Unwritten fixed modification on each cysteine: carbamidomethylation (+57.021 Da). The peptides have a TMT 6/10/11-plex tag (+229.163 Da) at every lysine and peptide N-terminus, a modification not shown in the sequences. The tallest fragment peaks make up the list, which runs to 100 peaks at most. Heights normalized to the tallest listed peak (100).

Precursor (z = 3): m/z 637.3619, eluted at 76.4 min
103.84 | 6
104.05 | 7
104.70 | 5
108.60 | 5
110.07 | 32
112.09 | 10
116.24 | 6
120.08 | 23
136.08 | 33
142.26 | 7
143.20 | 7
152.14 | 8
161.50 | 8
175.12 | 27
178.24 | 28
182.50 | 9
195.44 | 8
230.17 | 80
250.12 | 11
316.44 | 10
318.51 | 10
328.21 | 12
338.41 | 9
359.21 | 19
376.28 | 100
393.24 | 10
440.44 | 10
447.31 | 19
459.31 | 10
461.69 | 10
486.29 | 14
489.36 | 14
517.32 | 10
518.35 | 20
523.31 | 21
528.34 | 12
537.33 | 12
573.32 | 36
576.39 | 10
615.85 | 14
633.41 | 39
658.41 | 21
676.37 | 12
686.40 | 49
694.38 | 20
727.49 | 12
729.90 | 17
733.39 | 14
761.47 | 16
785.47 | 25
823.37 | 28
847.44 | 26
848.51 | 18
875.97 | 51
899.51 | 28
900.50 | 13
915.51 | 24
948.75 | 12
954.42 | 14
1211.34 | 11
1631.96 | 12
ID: GAQSIVNYSQGSLK
Confidence: 0.99
Mods: only the fixed ones
Calculated monoisotopic mass: 1909.0675 Da
Precursor mass error: -1.9 ppm
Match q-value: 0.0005
Observed mass: 1909.064 Da
Peak assignments:
376.28,y1
230.17,cleaved tag
686.40,b5
633.41,y4
573.32,b4
136.08,immonium Y
899.51,b7
785.47,b6
658.41,a5
848.51,y6
761.47,y5
489.36,y2
486.29,b3
576.39,y3

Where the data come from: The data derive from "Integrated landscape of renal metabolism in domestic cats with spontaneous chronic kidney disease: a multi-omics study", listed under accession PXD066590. The sample analysed here came from Felis catus. Experimental condition: material: kidney medulla. Protease: trypsin. The data come from Orbitrap Fusion Lumos.